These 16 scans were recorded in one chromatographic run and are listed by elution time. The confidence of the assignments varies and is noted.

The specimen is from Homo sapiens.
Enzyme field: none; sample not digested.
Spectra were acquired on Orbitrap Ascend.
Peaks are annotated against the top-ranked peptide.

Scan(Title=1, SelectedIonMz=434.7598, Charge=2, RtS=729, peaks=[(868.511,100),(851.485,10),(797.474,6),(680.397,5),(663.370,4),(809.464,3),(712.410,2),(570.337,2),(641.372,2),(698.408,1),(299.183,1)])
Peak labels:
299.183 → b3
570.337 → y6
641.372 → y7
663.370 → b7-NH3
680.397 → b7
712.410 → y8
868.511 → parent
Top candidate: RAAPGARVA 90%
Calculated monoisotopic mass: 867.5039 Da
Source protein: Signal-induced proliferation-associated protein 1 (SIPA1, Q96FS4)
Protein's organism: Homo sapiens
Order not shown by the fragments: P4-R7, V8-A9

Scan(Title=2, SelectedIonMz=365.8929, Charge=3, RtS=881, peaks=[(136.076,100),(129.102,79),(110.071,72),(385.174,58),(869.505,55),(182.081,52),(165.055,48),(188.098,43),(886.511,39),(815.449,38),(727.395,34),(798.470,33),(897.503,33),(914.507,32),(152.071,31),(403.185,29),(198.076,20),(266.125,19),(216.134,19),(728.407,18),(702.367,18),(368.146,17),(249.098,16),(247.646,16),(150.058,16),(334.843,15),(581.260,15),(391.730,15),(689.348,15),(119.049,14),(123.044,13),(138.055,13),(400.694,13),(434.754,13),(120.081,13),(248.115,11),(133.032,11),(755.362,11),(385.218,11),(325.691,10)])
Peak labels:
110.071 → imm H
325.691 → b5²⁺
385.218 → b3
Top candidate: DRLHKVKTV 75%

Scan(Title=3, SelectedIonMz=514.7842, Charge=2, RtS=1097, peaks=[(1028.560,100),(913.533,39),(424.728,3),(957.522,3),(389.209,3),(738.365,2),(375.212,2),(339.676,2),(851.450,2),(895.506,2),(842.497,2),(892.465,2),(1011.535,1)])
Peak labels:
738.365 → b6-NH3
851.450 → b7-NH3
913.533 → y8
1028.560 → parent
Top candidate: DQRARQLAA 60%

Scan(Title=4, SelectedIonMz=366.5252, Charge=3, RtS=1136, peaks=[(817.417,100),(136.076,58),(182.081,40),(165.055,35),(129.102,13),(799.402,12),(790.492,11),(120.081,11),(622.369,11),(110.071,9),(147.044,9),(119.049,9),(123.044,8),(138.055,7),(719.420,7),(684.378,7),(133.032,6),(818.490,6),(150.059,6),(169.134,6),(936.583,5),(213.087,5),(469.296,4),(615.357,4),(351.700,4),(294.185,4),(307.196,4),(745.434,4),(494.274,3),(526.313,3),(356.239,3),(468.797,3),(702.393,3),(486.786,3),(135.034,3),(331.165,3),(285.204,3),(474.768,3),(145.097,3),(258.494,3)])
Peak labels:
136.076 → imm Y
182.081 → y1
285.204 → b2
351.700 → b7²⁺
356.239 → b3
526.313 → b5-H2O
615.357 → b6
684.378 → b7-H2O
702.393 → b7
799.402 → b8-H2O
817.417 → b8
Top candidate: RKASTASDVY 99%
Calculated monoisotopic mass: 1096.5513 Da
Source protein: Receptor-interacting serine/threonine-protein kinase 3 (RIPK3, Q9Y572)
Protein's organism: Homo sapiens
Order not shown by the fragments: R1-K2, S4-A6

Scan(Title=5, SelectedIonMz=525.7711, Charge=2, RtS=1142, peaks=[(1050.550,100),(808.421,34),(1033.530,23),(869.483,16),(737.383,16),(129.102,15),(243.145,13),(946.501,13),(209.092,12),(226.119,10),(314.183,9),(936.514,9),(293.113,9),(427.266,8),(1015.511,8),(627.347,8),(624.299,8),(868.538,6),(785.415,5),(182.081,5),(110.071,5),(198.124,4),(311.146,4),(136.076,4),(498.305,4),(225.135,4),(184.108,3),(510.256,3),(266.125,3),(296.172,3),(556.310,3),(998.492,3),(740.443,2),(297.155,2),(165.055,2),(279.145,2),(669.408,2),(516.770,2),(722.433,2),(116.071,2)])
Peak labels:
110.071 → imm H
266.125 → b2
516.770 → parent-H2O²⁺
785.415 → y7
808.421 → b7
Top candidate: HQILSQTSH 60%; HQITSQLSH 15%
The fragments do not clearly separate these candidates.
Probably co-isolated: NKAINKAEY (2+), giving y1 182.081, b2 243.145, b3 314.183, b4 427.266, y4 510.256, y5 624.299, b6 669.408, y6 737.383, b7 740.443, b8 869.483, y8 936.514

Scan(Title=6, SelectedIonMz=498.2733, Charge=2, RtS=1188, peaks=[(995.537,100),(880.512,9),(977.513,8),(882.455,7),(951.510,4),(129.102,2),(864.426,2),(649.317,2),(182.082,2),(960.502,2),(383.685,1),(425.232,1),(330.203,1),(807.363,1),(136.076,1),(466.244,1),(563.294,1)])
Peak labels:
330.203 → y3
649.317 → b5-NH3
880.512 → y7
995.537 → parent
Top candidate: DRRTHPTL 90%
Calculated monoisotopic mass: 994.5308 Da
Source protein: Histone deacetylase 7 (HDAC7, Q8WUI4)
Protein's organism: Homo sapiens
Order not shown by the fragments: R2-H5, P6-L8

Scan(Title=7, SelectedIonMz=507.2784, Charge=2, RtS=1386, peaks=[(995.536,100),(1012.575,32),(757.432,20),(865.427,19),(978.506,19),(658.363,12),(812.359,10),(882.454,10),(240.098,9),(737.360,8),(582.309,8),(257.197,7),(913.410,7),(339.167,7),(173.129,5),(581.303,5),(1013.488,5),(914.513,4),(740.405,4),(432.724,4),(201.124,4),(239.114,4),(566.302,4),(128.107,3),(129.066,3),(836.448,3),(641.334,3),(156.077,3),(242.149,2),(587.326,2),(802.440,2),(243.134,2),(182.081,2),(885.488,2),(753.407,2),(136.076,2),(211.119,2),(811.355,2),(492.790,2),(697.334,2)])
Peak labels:
239.114 → b2-H2O
240.098 → b2-NH3
242.149 → y2-H2O
243.134 → y2-NH3
339.167 → b3-NH3
432.724 → b8-H2O²⁺
566.302 → b5-NH3
587.326 → y5
641.334 → y6-NH3
658.363 → y6
740.405 → y7-NH3
757.432 → y7
865.427 → b8-NH3
882.454 → b8
885.488 → y8
Top candidate: QQVARGNQL 99%
Calculated monoisotopic mass: 1012.5414 Da
Source protein: Probable E3 ubiquitin-protein ligase DTX2 (DTX2, Q86UW9)
Protein's organism: Homo sapiens
Order not shown by the fragments: R5-Q8

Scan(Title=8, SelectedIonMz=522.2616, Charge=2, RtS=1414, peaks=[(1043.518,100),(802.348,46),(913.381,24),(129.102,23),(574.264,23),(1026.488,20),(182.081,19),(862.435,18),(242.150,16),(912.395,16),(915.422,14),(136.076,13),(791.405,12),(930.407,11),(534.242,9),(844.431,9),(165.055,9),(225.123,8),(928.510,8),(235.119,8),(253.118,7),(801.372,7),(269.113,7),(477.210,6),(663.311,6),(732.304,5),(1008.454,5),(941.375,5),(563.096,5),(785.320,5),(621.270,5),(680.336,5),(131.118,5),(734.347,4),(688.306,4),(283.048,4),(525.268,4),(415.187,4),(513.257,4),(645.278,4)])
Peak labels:
136.076 → imm Y
182.081 → y1
253.118 → y2
513.257 → parent-H2O²⁺
525.268 → y5
663.311 → b6
791.405 → b7
801.372 → y7
844.431 → b8-H2O
862.435 → b8
915.422 → y8
1043.518 → parent
Top candidate: KNFESGKAY 99%
Calculated monoisotopic mass: 1042.5084 Da
Source protein: Synaptosomal-associated protein 23 (SNAP23, O00161)
Protein's organism: Homo sapiens
Order not shown by the fragments: F3-E4, S5-G6
Probably co-isolated: IQNNPHASY (2+), giving b2 242.150, y2 269.113, y4 477.210, y5 574.264, y6 688.306, y7 802.348, y8 930.407

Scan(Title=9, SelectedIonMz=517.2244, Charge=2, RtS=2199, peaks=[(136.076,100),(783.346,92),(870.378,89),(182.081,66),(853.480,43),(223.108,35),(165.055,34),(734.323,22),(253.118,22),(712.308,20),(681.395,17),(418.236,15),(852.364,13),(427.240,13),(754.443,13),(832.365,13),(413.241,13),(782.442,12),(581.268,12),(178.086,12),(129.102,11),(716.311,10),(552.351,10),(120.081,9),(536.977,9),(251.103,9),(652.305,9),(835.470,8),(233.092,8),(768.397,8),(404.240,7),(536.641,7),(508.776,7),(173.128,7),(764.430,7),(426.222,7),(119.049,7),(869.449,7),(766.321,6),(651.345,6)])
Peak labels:
136.076 → imm Y
182.081 → y1
223.108 → a2
233.092 → b2-H2O
251.103 → b2
581.268 → y4
712.308 → y5
766.321 → y6-NH3
783.346 → y6
852.364 → b7
870.378 → y7
Top candidate: YSAMRDQY 99%
Calculated monoisotopic mass: 1032.4335 Da
Order not shown by the fragments: R5-Q7

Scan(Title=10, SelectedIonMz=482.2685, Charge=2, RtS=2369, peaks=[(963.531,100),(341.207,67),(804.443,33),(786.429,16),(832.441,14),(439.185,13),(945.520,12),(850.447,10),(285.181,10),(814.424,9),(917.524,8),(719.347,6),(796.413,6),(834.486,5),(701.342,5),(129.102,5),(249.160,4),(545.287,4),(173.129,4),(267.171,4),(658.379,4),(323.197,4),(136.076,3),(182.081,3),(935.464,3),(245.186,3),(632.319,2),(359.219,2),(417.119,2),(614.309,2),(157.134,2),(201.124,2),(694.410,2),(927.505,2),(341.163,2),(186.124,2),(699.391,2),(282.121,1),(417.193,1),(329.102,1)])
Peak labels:
245.186 → y2
417.193 → b3
545.287 → b4
614.309 → b5-H2O
632.319 → b5
701.342 → b6-H2O
719.347 → b6
804.443 → a7
814.424 → b7-H2O
832.441 → b7
834.486 → y7
963.531 → parent
Top candidate: ERMKSSLL 90%
Calculated monoisotopic mass: 962.5219 Da
Source protein: E3 ubiquitin-protein ligase RFWD3 (RFWD3, Q6PCD5)
Protein's organism: Homo sapiens
Order not shown by the fragments: R2-M3

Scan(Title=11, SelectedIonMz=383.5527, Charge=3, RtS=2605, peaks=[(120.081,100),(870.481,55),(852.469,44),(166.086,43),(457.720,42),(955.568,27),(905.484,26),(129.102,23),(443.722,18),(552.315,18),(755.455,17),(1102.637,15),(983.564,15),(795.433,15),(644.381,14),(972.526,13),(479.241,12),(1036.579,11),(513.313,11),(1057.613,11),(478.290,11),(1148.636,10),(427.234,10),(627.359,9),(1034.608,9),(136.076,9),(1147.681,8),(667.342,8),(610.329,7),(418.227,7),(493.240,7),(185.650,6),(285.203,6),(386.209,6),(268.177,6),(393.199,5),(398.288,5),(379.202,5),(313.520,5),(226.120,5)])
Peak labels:
120.081 → imm F
166.086 → y1
268.177 → b2-NH3
285.203 → b2
398.288 → b3
427.234 → b7-NH3²⁺
513.313 → b4
610.329 → b5-NH3
627.359 → b5
755.455 → b6
852.469 → b7-H2O
870.481 → b7
955.568 → a8
983.564 → b8
Top candidate: RKLDNKDLF 99%
Calculated monoisotopic mass: 1147.6350 Da
Source protein: Copine-3 (CPNE3, O75131)
Protein's organism: Homo sapiens
Order not shown by the fragments: R1-K2

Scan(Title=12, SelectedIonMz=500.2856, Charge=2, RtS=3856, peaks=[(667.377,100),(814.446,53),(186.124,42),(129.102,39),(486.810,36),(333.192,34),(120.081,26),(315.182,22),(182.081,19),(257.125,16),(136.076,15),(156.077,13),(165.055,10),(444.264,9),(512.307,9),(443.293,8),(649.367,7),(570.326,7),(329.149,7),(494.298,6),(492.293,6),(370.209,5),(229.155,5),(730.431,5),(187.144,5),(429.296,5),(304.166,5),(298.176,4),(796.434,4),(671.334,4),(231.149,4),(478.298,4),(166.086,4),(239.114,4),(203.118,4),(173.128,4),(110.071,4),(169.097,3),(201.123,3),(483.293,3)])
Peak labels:
110.071 → imm H
120.081 → imm F
156.077 → y1
169.097 → b2-NH3
173.128 → int SL-CO
186.124 → b2
201.123 → int SL
239.114 → y2-H2O
257.125 → y2
298.176 → int PSL
315.182 → b3-H2O
333.192 → b3
370.209 → y3
483.293 → y4
512.307 → int PSLLT
570.326 → y5
649.367 → y6-H2O
667.377 → y6
796.434 → y7-H2O
814.446 → y7
Top candidate: GKFPSLLTH 99%
Calculated monoisotopic mass: 998.5549 Da
Source protein: Large ribosomal subunit protein uL1 (RPL10A, P62906)
Protein's organism: Homo sapiens
Order not shown by the fragments: G1-K2

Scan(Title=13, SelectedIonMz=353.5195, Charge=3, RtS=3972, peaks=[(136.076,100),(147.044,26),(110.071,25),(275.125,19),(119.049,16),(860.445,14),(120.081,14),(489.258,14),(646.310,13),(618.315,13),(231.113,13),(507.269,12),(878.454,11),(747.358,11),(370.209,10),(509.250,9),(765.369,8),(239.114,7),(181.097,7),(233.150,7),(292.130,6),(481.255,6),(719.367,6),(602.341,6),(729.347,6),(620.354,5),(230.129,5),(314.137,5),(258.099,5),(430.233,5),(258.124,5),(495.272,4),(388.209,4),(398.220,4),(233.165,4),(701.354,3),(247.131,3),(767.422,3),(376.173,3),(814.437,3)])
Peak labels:
110.071 → imm H
120.081 → imm F
136.076 → imm Y
233.150 → y2
239.114 → int HT
247.131 → int HH-CO
275.125 → int HH
292.130 → b2
370.209 → y3
376.173 → int HHT
388.209 → int LHH
398.220 → int FLH
489.258 → y4-H2O
507.269 → y4
602.341 → y5-H2O
620.354 → y5
767.422 → y6
878.454 → y7-NH3
Top candidate: YQFLHHTL 99%
Calculated monoisotopic mass: 1057.5345 Da
Source protein: Tyrosine-protein phosphatase non-receptor type 7 (PTPN7, P35236)
Protein's organism: Homo sapiens
Order not shown by the fragments: Y1-Q2, T7-L8

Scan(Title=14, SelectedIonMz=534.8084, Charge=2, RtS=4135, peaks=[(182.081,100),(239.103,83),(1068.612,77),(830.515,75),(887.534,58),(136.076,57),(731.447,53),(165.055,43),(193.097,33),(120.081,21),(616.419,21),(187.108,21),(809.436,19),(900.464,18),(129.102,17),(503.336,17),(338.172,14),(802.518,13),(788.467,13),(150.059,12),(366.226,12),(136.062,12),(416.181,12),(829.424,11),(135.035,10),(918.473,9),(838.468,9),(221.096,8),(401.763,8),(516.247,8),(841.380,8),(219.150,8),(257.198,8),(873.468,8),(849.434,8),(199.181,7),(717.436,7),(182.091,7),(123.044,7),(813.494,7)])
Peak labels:
120.081 → imm F
136.076 → imm Y
182.081 → y1
239.103 → y2
257.198 → b2
338.172 → y3
366.226 → b6²⁺
503.336 → b4
616.419 → b5
731.447 → b6
802.518 → a7
813.494 → b7-NH3
830.515 → b7
887.534 → b8
1068.612 → parent
Top candidate: KKFVIDVGY 99%
Calculated monoisotopic mass: 1067.6015 Da
Order not shown by the fragments: F3-V4

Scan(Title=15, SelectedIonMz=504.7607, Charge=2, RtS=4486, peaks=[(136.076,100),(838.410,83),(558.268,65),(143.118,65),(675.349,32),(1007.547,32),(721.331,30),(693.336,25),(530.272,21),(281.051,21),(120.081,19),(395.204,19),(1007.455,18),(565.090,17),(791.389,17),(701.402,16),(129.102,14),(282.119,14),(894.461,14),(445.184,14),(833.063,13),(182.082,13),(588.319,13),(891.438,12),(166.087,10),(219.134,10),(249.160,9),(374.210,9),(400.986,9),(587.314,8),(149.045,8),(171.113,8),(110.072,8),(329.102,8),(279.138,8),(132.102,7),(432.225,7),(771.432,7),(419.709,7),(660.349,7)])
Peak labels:
110.072 → imm H
136.076 → imm Y
143.118 → a2
171.113 → b2
282.119 → int GSH
395.204 → int GSHL
419.709 → y7²⁺
445.184 → int YGSH
675.349 → y6
838.410 → y7
891.438 → b8
Top candidate: GLYGSHLYV 90%
Calculated monoisotopic mass: 1007.5076 Da
Source protein: Methanethiol oxidase (SELENBP1, Q13228)
Protein's organism: Homo sapiens
Order not shown by the fragments: G1-L2, G4-Y8

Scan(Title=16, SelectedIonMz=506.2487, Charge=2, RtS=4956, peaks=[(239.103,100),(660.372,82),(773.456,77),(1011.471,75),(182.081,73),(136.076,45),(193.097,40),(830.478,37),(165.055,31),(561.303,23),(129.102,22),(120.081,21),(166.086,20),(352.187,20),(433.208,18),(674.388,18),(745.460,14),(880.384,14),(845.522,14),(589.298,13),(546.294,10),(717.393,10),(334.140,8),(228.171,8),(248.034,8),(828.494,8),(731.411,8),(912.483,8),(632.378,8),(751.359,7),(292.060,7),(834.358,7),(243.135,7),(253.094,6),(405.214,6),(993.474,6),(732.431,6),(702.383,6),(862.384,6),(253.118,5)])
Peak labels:
120.081 → imm F
243.135 → y2-H2O
253.094 → b2
751.359 → b6
862.384 → b7-H2O
880.384 → b7
Top candidate: DHTFHLEL 75%
Probably co-isolated: VKFDAVIGY (2+), giving y1 182.081, b2 228.171, y2 239.103, y3 352.187, b5 561.303, b6 660.372, b7 773.456, b8 830.478, y8 912.483